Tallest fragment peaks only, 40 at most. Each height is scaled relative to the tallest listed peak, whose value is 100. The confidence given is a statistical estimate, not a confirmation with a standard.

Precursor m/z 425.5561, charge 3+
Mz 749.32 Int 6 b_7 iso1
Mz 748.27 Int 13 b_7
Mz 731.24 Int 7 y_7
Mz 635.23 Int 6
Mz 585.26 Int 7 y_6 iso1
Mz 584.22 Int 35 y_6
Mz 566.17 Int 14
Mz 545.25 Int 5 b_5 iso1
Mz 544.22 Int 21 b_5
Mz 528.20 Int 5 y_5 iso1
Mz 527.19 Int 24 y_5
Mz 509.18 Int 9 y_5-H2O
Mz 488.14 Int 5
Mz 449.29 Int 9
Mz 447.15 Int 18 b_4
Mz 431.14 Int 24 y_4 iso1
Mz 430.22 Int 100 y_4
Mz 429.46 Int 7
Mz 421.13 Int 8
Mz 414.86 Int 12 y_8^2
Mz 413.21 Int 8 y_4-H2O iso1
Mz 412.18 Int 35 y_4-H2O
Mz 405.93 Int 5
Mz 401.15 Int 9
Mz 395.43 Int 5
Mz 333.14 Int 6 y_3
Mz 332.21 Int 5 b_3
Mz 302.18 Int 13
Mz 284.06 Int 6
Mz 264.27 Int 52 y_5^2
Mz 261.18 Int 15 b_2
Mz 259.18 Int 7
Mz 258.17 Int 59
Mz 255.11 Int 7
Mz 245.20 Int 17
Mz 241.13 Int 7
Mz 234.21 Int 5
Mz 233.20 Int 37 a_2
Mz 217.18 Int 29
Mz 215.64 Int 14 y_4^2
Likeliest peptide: FIADPFGPPGTR (confidence 99%)
Mods: none | Theoretical neutral mass: 1273.6455 Da | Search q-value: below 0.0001

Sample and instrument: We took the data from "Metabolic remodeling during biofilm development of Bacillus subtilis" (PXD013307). Sampled organism(s): Bacillus subtilis subsp. subtilis NCIB 3610 = ATCC 6051 = DSM 10. Recorded for this sample: strain: NCIB 3610; material: pellicle biofilm cells; time: 28 h. The protease here was trypsin. Ions fragmented via HCD. Low-resolution MS/MS; allow 0.5 m/z on fragment masses.